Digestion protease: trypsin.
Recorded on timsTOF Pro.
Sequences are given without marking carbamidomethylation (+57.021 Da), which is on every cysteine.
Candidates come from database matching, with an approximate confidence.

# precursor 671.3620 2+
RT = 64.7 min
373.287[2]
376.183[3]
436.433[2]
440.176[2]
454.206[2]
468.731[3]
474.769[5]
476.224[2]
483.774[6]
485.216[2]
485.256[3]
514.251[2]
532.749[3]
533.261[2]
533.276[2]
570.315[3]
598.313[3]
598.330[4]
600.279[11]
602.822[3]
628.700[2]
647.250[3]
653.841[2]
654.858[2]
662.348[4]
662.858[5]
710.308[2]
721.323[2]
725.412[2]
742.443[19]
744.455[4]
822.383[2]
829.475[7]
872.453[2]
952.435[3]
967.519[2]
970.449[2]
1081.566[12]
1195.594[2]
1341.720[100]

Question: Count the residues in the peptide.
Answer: A total of 12 residues.

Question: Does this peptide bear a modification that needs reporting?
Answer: No, there is none to report.

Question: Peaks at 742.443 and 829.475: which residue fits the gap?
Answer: Observed difference: 87.032. Matching residue: serine (S). Residue mass: 87.032.

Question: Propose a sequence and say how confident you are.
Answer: FLDHSPGNTLIK
How sure: 0.99

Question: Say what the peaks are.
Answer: 373.287 (y3) | 376.183 (b3) | 474.769 (y9-H2O++) | 476.224 (b9-H2O++) | 483.774 (y9++) | 485.216 (b9++) | 533.261 (b10-NH3++) | 598.313 (b11++) | 600.279 (b5) | 662.348 (p-H2O++) | 662.858 (p-NH3++) | 725.412 (y7-NH3) | 742.443 (y7) | 829.475 (y8) | 952.435 (b9-NH3) | 1081.566 (y10) | 1195.594 (b11) | 1341.720 (p)

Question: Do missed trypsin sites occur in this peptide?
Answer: None present.

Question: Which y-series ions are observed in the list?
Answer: y3, y7, y8, y9 and y10.